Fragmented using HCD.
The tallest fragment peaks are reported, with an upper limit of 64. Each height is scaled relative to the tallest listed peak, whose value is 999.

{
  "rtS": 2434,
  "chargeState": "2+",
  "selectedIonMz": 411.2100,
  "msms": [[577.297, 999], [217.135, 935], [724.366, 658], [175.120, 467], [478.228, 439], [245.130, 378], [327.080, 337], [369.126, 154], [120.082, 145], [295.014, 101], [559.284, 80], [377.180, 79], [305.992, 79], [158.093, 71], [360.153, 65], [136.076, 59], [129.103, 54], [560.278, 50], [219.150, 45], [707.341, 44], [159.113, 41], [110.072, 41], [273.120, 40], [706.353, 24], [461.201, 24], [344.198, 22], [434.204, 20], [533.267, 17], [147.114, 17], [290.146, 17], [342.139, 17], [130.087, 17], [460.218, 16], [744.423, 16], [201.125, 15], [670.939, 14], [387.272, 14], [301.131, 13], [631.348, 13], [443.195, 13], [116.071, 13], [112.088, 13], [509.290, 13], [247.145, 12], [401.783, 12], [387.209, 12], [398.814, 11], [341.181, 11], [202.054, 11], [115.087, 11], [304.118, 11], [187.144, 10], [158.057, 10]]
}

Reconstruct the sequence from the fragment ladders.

In neutral form, the 2+ precursor at m/z 411.2100 has a mass of 820.405 Da.

With water plus a proton (19.018) as the starting point, the y ladder from the C-terminus reads:
y1 175.120: +156.102 = R
y2 290.146: +115.026 = D
y3 377.180: +87.034 = S
y4 478.228: +101.048 = T
y5 577.297: +99.069 = V
y6 724.366: +147.069 = F
Last y ion to MH+: 97.05 = P

b ions read from the N-terminal end; the starting point is a proton (1.007):
b2 245.130: +244.123 = maybe F + P, or L/I + M; order not shown
b3 344.198: +99.068 = V

PFVTSDR is the matched peptide, and its calculated mass is 820.408 Da.

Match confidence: 90%
Fragment matches: imm. R-NH3 112.088 | imm. F 120.082 | y1-NH3 158.093 | y1 175.120 | VT internal 201.125 | a2 217.135 | FV-CO internal 219.150 | b2 245.130 | FV internal 247.145 | y2-NH3 273.120 | y2 290.146 | TSD internal 304.118 | b3 344.198 | y3-NH3 360.153 | y3 377.180 | y4-H2O 460.218 | y4-NH3 461.201 | y4 478.228 | y5-H2O 559.284 | y5 577.297 | y6-H2O 706.353 | y6-NH3 707.341 | y6 724.366